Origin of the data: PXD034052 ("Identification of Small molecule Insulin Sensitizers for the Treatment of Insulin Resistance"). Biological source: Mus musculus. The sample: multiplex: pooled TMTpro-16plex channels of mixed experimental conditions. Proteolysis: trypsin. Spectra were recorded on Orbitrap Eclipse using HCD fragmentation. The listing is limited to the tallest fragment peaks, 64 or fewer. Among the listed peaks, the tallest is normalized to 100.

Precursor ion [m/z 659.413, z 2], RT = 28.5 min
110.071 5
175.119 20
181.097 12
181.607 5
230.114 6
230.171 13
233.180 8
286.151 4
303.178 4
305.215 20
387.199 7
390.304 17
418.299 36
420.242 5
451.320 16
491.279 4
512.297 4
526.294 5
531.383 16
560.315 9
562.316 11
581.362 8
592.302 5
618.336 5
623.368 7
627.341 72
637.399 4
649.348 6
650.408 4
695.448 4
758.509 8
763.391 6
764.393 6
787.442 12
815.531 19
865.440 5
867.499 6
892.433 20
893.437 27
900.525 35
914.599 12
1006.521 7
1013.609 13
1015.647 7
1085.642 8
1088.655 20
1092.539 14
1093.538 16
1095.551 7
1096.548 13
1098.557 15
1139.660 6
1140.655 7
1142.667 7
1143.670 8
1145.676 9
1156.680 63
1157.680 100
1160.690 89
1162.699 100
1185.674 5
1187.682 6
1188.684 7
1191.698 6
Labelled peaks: 175.12 (y1); 303.18 (y2); 560.32 (y5); 787.44 (y7); 900.53 (y8); 418.30 (b1); 531.38 (b2); 758.51 (b4); 815.53 (b5); 914.60 (b6); 1015.65 (b7); 286.15 (y2-NH3); 387.20 (y3-NH3); 390.30 (a1); 650.41 (p-H2O++); 305.22 (cleaved tag)
Leading candidate: (+304.21)-LLQVGVTQR
Conf.: very strong
Monoisotopic mass: 1316.8101 Da
Cleavages seen: 7 of 8
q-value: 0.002
From protein: Prenylcysteine oxidase 1-like (Pcyox1l, Q8C7K6)
Protein's organism: Mus musculus
Order taken from the database: Q3-V4